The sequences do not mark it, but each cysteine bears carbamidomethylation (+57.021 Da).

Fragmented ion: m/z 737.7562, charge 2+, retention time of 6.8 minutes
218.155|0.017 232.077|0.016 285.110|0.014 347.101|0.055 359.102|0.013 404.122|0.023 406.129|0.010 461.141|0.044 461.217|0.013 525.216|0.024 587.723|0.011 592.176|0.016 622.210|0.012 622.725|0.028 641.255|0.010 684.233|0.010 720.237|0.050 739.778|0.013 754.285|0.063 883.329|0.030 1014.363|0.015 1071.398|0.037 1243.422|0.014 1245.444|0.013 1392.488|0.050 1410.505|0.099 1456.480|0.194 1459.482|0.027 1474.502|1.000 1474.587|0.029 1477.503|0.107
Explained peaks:
precursor: 1474.502
y6: 754.285
b3: 347.101
b5: 461.141
y9: 1071.398
y7: 883.329
y4: 525.216
b4: 404.122
b2: 232.077
b6: 592.176
y8: 1014.363
y11: 1243.422
y4-CH4SO: 461.217
Putative peptide: CADGGMENDCM[Oxidation]AK
Confidence: 0.99
Elemental formula: C53H87N17O24S4
Theoretical neutral mass: 1473.4993 Da
Mass error: -1.0 ppm
Matched intensity: 66%
Protein match: DUF177 domain-containing protein (Amuc_0267, B2UMG1)
Organism: Akkermansia muciniphila
Precursor neutral mass: 1473.498 Da

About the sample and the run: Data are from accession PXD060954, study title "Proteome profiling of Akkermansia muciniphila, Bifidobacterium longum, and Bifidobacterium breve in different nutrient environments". Species of origin: Akkermansia muciniphila ATCC BAA-835. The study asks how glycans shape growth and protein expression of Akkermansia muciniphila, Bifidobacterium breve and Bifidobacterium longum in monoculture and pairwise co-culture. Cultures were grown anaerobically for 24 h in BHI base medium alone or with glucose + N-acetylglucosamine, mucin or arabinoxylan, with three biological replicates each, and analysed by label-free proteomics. The protease here was trypsin. Acquired on timsTOF Pro.